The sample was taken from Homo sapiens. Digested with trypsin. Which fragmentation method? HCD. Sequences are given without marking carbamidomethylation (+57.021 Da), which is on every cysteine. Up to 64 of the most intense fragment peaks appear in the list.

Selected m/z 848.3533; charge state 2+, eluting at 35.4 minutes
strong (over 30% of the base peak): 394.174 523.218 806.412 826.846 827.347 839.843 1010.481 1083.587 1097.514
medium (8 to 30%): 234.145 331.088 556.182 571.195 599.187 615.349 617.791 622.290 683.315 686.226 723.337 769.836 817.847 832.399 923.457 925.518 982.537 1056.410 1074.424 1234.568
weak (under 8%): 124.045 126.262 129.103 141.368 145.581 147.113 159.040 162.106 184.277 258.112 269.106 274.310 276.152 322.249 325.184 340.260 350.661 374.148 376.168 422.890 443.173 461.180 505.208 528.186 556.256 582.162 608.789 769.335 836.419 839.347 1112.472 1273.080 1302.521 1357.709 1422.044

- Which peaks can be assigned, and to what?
  147.11 = y(1) | 234.15 = y(2) | 394.17 = y(3) | 523.22 = y(4) | 622.29 = y(5) | 723.34 = y(6) | 836.42 = y(7) | 923.46 = y(8) | 1010.48 = y(9) | 1097.51 = y(10) | 1234.57 = y(11) | 617.79 = y(11)^2 | 683.32 = y(12)^2 | 769.34 = y(14)^2 | 159.04 = b(1) | 331.09 = b(3) | 599.19 = b(5) | 686.23 = b(6) | 1074.42 = b(10) | 1302.52 = b(12) | 129.10 = y(1)-18 | 376.17 = y(3)-18 | 505.21 = y(4)-18 | 608.79 = y(11)-18^2 | 1056.41 = b(10)-18 | 571.20 = a(5) | 839.35 = precursor-18^2 | 839.84 = precursor-17^2 | 269.11 = int. MH | 443.17 = int. MHSS

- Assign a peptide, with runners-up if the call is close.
  [+43.0058]-DGDMHSSSLTVECSK, 0.99